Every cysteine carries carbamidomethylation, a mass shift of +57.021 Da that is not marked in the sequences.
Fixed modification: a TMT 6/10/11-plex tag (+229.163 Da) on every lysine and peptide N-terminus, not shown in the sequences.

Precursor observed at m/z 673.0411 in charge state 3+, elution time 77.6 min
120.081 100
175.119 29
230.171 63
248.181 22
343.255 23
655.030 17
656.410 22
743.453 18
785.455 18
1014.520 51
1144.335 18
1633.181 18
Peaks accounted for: 175.119 -> y1+; 656.410 -> y6+; 785.455 -> y7+; 1014.520 -> y10+; 343.255 -> b1+; 743.453 -> b5+; 120.081 -> F immonium; 230.171 -> tag ion
Best candidate: LPTTTFIGGDESALPLR
Match confidence: strong, 90%
Modifications: only the fixed ones | Formula: C88[13C]4H150N21[15N]O28 | Theoretical neutral mass: 2016.1094 Da | Explained intensity: 81% | Backbone bonds with an ion: 6 of 16 | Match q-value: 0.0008 | Protein: 2-oxoglutarate dehydrogenase complex component E1 (ogdha, A0A8M2BJT5) | Organism: Danio rerio | Measured neutral mass: 2016.101 Da | Residues whose order the peaks leave open: P2-T5, F6-I7, G8-D10, S12-L16

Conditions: The biological source of the sample is Danio rerio. Sample conditions: material: testis; time: 21 days exposure. enzyme=trypsin. Recorded on Q Exactive.